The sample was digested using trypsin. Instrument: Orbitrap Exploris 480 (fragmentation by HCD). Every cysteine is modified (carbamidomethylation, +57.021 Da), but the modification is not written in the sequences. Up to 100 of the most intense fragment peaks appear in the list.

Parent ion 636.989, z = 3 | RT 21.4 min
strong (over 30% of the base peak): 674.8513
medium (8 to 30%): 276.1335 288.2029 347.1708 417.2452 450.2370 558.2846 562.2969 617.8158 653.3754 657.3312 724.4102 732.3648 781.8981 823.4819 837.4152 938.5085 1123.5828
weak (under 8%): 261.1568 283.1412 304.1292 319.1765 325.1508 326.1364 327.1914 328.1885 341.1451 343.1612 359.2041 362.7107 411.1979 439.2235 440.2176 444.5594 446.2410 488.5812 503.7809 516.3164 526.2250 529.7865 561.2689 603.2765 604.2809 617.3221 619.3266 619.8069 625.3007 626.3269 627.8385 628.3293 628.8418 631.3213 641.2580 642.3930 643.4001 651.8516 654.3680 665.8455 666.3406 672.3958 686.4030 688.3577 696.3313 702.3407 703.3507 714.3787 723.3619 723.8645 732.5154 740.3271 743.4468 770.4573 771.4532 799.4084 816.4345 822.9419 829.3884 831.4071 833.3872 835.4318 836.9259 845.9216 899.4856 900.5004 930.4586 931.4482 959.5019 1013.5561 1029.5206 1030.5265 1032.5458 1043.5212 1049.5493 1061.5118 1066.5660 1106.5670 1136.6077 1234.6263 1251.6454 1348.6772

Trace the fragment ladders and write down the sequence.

With a charge of 3+, the precursor at m/z 636.989 amounts to 1907.945 Da as a neutral molecule.

y ions read from the C-terminal end; the starting point is water plus a proton (19.018):
y2 288.2029: +269.1851 = tentatively L/I + R, order unknown
y3 417.2452: +129.0423 = E
y4 516.3164: +99.0712 = V
y5 653.3754: +137.0590 = H
y6 724.4102: +71.0348 = A
y7 823.4819: +99.0717 = V
y8 938.5085: +115.0266 = D
y9 1066.5660: +128.0575 = Q
y10 1123.5828: +57.0168 = G
y11 1251.6454: +128.0626 = Q
Step from the final y ion to the whole peptide (MH+): 657.31 = a gap of unknown composition

b series | from N-terminus | start H+ (1.007):
b(n) 347.1708: +346.1635 = a gap of unknown composition
b(n) 446.2410: +99.0702 = V
b(n) 561.2689: +115.0279 = D

Joining the ladders at b 561.2689 and y 1251.6454: 97.05 = P

What the steps support is [346.1635 Da]VDPQGQDVAHVE[269.1851 Da]; they leave the rest open.

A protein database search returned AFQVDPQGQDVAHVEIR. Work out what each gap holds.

AFQ weighs 346.164, for the gap of 346.1635.
IR weighs 269.185, for the gap of 269.1851.
Total: 1907.949 Da calculated, 1907.945 Da from the precursor.

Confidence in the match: very strong, 99%
Peak annotations:
288.20,y2
417.25,y3
516.32,y4
653.38,y5
327.19,y5++
724.41,y6
362.71,y6++
823.48,y7
938.51,y8
1066.57,y9
1123.58,y10
562.30,y10++
1251.65,y11
626.33,y11++
1348.68,y12
674.85,y12++
732.36,y13++
781.90,y14++
845.92,y15++
347.17,b3
446.24,b4
561.27,b5
1049.55,y9-NH3
1106.57,y10-NH3
1234.63,y11-NH3
617.32,y11-H2O++
617.82,y11-NH3++
665.85,y12-H2O++
666.34,y12-NH3++
723.36,y13-H2O++
723.86,y13-NH3++
836.93,y15-H2O++
837.42,y15-NH3++
319.18,a3
631.32,precursor-NH3+++
276.13,internal-FQ
283.14,internal-PQG
341.15,internal-DPQ
343.16,internal-QVD
411.20,internal-PQGQ
440.22,internal-QVDP
526.23,internal-PQGQD